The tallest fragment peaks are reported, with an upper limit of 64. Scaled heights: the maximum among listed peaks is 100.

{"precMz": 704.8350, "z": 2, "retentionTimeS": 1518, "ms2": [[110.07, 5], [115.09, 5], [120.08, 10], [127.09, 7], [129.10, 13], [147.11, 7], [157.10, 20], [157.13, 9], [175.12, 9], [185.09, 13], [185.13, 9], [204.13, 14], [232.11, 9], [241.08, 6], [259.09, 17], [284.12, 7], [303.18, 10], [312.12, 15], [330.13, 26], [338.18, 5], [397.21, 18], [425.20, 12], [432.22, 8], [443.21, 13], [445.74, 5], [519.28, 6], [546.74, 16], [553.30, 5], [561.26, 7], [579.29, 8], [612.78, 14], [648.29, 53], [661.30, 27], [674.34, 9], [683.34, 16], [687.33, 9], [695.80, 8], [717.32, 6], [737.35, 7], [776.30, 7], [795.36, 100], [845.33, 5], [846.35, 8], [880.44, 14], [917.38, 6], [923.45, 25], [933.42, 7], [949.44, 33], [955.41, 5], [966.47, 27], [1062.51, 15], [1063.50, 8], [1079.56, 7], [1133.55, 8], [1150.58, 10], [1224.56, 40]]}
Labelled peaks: 175.12 y1 +R | 303.18 y2 +Q | 432.22 y3 +E | 561.26 y4 +E | 648.29 y5 +S | 795.36 y6 +F | 966.47 y7 +K[Carbamyl] | 1079.56 y8 +I | 1150.58 y9 +A | 259.09 b2 +EE | 330.13 b3 +A | 443.21 b4 +I | 949.44 y7-17 | 1062.51 y8-17 | 1133.55 y9-17 | 241.08 b2-18 | 312.12 b3-18 | 425.20 b4-18 | 157.13 int AI-28 | 185.13 int AI | 120.08 Imm-F
Potential peptides:
- EEAIK[Carbamyl]FSEEQR - 90%
PTMs: carbamylation on K5; Molecular formula: C59H93N17O23; Cleavages seen: 9 of 10; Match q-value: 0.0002; Source protein: X-ray repair cross-complementing protein 5 (XRCC5, P13010); Residues: 644-654; Precursor neutral mass: 1407.655 Da; Residues whose order the peaks leave open: none

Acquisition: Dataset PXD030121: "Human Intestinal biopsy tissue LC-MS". The sample comes from Homo sapiens. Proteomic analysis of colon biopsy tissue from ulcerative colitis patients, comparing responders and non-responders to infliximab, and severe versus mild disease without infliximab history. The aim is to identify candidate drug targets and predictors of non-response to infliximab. Recorded for this sample: material: colon biopsy tissue; clinical group: severe ulcerative colitis; treatment: none (no infliximab history). Proteins were proteolysed with trypsin. Acquisition: HCD on Orbitrap Exploris 480.